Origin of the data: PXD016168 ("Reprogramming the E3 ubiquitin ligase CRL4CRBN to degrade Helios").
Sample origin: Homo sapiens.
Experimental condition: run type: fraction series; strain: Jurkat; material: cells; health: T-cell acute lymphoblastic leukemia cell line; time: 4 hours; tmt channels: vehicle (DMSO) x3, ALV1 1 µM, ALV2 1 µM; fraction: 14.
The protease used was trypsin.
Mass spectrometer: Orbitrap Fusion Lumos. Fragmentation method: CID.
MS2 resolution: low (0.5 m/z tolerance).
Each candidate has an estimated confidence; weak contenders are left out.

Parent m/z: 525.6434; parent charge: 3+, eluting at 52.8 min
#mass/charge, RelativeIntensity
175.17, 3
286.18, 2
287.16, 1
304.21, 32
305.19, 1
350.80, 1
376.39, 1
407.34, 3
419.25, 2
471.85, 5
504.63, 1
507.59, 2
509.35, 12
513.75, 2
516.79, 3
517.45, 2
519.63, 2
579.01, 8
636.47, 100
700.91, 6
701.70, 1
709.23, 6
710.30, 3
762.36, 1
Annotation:
mz,ion
175.17,y(1) +R
304.21,y(2) +E
419.25,y(3) +D
762.36,y(6) +EVD
407.34,b(3)²⁺ +[+229.1629]-K[+229.1629]LI
471.85,b(4)²⁺ +E
579.01,b(6)²⁺ +VD
636.47,b(7)²⁺ +D
700.91,b(8)²⁺ +E
ID: [+229.1629]-K[+229.1629]LIEVDDER
Probability: 99%
Other contenders: nothing close
Molecular formula: C63[13C]8H121N15[15N]2O22
Monoisotopic mass: 1573.9081 Da
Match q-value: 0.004
Taxon: Homo sapiens
Observed mass: 1573.908 Da
Residues the ladder does not order: K1-I3, V5-D6